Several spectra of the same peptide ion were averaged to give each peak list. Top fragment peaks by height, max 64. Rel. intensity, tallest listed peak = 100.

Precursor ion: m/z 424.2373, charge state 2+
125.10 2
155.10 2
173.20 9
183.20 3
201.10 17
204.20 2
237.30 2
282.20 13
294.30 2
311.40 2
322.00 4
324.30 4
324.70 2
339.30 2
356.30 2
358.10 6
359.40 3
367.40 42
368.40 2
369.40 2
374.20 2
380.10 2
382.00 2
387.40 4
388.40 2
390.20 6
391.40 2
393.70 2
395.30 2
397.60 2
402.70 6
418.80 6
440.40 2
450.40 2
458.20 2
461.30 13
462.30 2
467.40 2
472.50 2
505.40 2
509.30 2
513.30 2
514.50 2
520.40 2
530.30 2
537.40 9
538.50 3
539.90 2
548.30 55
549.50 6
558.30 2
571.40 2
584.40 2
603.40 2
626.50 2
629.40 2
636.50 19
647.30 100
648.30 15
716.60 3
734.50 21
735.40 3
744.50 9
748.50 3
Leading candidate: LSVSAWGK
Probability: 0.99
Modified residues: none
Formula: C39H62N10O11
Theoretical neutral mass: 846.4600 Da
Share of listed intensity explained: 59%
Backbone bonds with an ion: 5 of 7
Protein match: Uncharacterized ABC transporter ATP-binding protein C825.01 (SPCC825.01, Q9USH9)
Protein positions: 281-288
Organism: Schizosaccharomyces pombe
Order not fixed by the main ion series: W6-K8
Fragment annotation: 173.20 (a2) | 183.20 (b2-H2O) | 201.10 (b2) | 282.20 (b3-H2O) | 324.30 (y6++) | 390.20 (y3) | 391.40 (y3 isotope) | 458.20 (b5) | 461.30 (y4) | 462.30 (y4 isotope) | 548.30 (y5) | 629.40 (y6-H2O) | 647.30 (y6) | 648.30 (y6 isotope) | 734.50 (y7) | 735.40 (y7 isotope)

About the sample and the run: Source species: Schizosaccharomyces pombe. Acquired with CID fragmentation. Fragment tolerance: 0.5 m/z.